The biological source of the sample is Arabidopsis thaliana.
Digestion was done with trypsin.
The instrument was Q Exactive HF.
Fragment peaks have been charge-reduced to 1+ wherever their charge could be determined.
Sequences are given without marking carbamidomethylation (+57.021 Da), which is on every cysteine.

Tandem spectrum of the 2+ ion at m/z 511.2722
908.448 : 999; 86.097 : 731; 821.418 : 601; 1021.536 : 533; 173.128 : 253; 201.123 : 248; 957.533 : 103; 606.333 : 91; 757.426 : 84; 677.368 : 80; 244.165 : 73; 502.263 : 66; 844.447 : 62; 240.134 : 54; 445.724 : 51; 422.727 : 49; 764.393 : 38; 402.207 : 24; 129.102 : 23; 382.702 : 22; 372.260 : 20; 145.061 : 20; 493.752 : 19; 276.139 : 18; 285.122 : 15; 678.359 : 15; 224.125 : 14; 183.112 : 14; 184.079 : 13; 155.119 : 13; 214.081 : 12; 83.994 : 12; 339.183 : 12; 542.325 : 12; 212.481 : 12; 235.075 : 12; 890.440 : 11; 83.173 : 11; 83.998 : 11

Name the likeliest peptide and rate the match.
ISGSASM(+15.99)KPK
Chance of being right: 0.99

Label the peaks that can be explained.
Imm-L/I (86.097), y1-H2O (129.102), internal SG (145.061), a2 (173.128), b2-H2O (183.112), b2 (201.123), internal SM(+15.99) (235.075), b3-H2O (240.134), y2 (244.165), internal M(+15.99)K (276.139), y6^2+ (339.183), y3 (372.260), y7^2+ (382.702), y8-H2O^2+ (402.207), y9-H2O^2+ (445.724), precursor-H2O^2+ (502.263), y5 (606.333), y6 (677.368), y7 (764.393), y8 (821.418), y9-CH4SO (844.447), y9-H2O (890.440), y9 (908.448), precursor (1021.536)

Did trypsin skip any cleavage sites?
None present.

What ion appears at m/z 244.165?
m/z 244.165 represents y2, namely the last 2 residues (PK), charge 1+.

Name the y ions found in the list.
y2, y3, y5, y6, y7, y8 and y9.

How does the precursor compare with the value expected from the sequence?
theoretical_mz=511.2710; error=+2.4 ppm.